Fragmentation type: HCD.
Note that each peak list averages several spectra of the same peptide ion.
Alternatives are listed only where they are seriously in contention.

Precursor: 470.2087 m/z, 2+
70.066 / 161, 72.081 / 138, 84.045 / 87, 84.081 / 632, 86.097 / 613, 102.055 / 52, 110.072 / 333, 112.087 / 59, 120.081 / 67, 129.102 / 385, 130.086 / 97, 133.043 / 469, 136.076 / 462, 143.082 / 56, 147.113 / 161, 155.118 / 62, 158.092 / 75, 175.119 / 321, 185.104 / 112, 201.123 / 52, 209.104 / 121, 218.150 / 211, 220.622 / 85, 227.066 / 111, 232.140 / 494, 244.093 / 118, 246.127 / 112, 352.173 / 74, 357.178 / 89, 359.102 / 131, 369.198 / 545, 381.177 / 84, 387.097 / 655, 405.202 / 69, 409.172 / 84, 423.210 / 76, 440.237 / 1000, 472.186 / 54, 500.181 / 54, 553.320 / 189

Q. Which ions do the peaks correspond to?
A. 84.045 a1, 86.097 L/I immonium, 110.072 H immonium, 112.087 R-NH3 immonium, 133.043 C(cam) immonium, 158.092 y1-NH3, 175.119 y1, 209.104 int AH, 220.622 y4++, 227.066 b2, 232.140 y2, 352.173 y3-NH3, 357.178 y6++, 359.102 a3, 369.198 y3, 387.097 b3, 423.210 y4-NH3, 440.237 y4, 472.186 a4, 500.181 b4, 553.320 y5

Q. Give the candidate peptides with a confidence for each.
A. Q(pyro)DC(cam)IAHGR
Confidence in the match: 99%
Also possible: none found

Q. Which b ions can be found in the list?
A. b2, b3 and b4.

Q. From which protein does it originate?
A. Homoserine kinase (thrB, P00547), residues 198 to 205.

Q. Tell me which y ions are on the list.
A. y1, y2, y3, y4, y5 and y6.

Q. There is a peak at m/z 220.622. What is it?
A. m/z 220.622 is y4++: the last 4 residues (AHGR), charge 2+.